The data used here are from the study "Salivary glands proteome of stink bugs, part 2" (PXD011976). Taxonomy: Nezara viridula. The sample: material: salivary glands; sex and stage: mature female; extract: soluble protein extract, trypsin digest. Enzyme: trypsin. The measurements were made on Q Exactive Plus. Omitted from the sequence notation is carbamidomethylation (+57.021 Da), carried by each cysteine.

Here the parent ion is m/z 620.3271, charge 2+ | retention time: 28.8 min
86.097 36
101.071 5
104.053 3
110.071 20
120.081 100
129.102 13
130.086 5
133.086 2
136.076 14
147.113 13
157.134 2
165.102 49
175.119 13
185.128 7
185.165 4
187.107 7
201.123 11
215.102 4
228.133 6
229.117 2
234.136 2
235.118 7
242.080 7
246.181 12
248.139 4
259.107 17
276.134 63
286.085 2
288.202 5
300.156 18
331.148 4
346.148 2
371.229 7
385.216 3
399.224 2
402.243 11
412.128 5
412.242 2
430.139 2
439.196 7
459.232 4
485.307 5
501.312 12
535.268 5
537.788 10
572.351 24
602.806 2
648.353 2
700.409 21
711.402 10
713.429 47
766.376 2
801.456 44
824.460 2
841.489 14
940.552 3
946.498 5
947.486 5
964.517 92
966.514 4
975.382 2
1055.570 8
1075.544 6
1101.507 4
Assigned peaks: 175.12 [y1 +R], 288.20 [y2 +I], 402.24 [y3 +N], 501.31 [y4 +V], 572.35 [y5 +A], 700.41 [y6 +Q], 801.46 [y7 +T], 964.52 [y8 +Y], 276.13 [b2 +FQ], 439.20 [b3 +Y], 385.22 [y3-NH3], 946.50 [y8-H2O], 947.49 [y8-NH3], 1075.54 [y9-NH3], 537.79 [y9-H2O++], 259.11 [b2-NH3], 248.14 [a2], 228.13 [internal NI], 86.10 [immonium L/I], 101.07 [immonium Q], 120.08 [immonium F], 136.08 [immonium Y]
ID: FQYTQAVNIR, 99%
Mods: none
Molecular formula: C56H86N16O16
Precursor mass error: -0.9 ppm
Share of listed intensity explained: 60%
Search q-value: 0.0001
Protein: Venom dipeptidyl peptidase 4 (NEZAVI_LOCUS2563, A0A9P0E667)
Protein positions: 299-308
Organism: Nezara viridula
Order taken from the database: F1-Q2